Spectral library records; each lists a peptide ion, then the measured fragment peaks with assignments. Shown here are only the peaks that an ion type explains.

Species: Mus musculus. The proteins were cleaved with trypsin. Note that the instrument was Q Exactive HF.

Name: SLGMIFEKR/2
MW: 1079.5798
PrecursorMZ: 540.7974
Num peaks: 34
102.055 2 immonium E
104.053 5 immonium M
112.087 2 immonium R-NH3
120.081 18 immonium F
143.117 3 internal LG-CO
158.092 2 y1-NH3
161.074 3 internal GM-CO
171.112 3 internal LG
173.128 100 a2
175.119 24 y1
183.113 4 b2-H2O
189.070 3 internal GM
201.123 25 b2
233.165 2 internal IF-CO
240.134 3 b3-H2O
258.144 33 b3
261.159 2 internal IF
286.187 2 y2-NH3
302.153 5 internal LGM
303.213 19 y2
346.707 5 y5++
361.191 2 a4
389.183 4 b4
412.229 4 y6++
415.232 2 y3-NH3
432.254 7 y3
440.738 12 y7++
497.282 3 y8++
562.295 2 y4-NH3
579.324 34 y4
692.408 32 y5
823.449 9 y6
863.444 4 y7-NH3
880.469 69 y7
Match probability: 0.99

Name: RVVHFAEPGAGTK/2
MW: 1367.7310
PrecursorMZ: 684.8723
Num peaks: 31
102.055 11 immonium E
110.072 21 immonium H
129.102 83 y1-H2O
130.086 27 y1-NH3
147.113 48 y1
230.150 10 y2-H2O
248.161 25 y2
305.182 20 y3
376.222 8 y4
420.230 10 b7++
468.760 10 b8++
492.303 8 b4
497.267 8 b9++
512.282 22 y6-H2O
530.293 85 y6
561.298 12 b11++
639.376 13 b5
641.322 11 y7-H2O
659.348 11 y7
675.869 42 parent-H2O++
676.363 33 parent-NH3++
682.414 8 a6
710.408 21 b6
730.362 9 y8
811.460 28 a7
822.429 9 b7-NH3
839.449 100 b7
877.441 12 y9
1064.568 17 b10
1121.579 15 b11
1194.636 8 y12-H2O
Match probability: 0.99

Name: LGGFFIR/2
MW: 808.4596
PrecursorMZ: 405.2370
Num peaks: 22
112.087 2 immonium R-NH3
120.080 100 immonium F
143.118 8 a2
158.092 3 y1-NH3
171.112 11 b2
175.118 20 y1
177.102 4 internal GF-CO
205.097 2 internal GF
228.134 3 b3
233.164 4 internal FI-CO
261.161 2 internal FI
262.118 4 internal GGF
271.175 5 y2-NH3
288.202 6 y2
352.165 3 internal GFF
409.186 4 internal GGFF
418.244 3 y3-NH3
435.271 10 y3
582.337 4 y4
639.359 25 y5
679.359 2 y6-NH3
696.380 75 y6
Match probability: 0.99